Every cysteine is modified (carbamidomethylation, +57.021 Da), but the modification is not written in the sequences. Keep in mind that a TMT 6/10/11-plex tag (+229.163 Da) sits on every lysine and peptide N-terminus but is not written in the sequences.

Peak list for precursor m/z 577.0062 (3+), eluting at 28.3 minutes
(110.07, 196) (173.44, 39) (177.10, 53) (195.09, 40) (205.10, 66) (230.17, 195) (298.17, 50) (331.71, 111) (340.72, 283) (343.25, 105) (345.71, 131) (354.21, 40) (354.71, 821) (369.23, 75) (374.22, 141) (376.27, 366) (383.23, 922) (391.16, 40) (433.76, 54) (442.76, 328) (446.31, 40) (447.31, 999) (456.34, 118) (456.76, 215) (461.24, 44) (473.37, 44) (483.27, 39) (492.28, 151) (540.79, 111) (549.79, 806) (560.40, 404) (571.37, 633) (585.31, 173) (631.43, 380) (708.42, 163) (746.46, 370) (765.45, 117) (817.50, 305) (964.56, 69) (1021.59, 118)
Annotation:
ion	m/z
imm H	110.07
int GF-CO	177.10
int HG	195.09
int GF	205.10
tag ion	230.17
b1	343.25
b4-H2O(2+)	345.71
b4(2+)	354.71
b5-H2O(2+)	374.22
y1	376.27
b5(2+)	383.23
int GFAD	391.16
y2	447.31
b2	456.34
b6(2+)	456.76
b7-H2O(2+)	483.27
b7(2+)	492.28
b8-H2O(2+)	540.79
b8(2+)	549.79
y3	560.40
b3	571.37
b9(2+)	585.31
y4	631.43
b4	708.42
y5	746.46
b5	765.45
y6	817.50
y7	964.56
y8	1021.59
Plausible peptides:
1) LLN[+0.9840]HGFADAIAK: near certain, 99%
Modified residues: deamidation on N3
Elemental formula: C74[13C]8H131N17[15N]2O21
Matched intensity: 88%
Cleavages seen: 11 of 11

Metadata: Organism: Arabidopsis thaliana. Sample details: material: seedling. Proteins were proteolysed with trypsin. Setup: Q Exactive, HCD.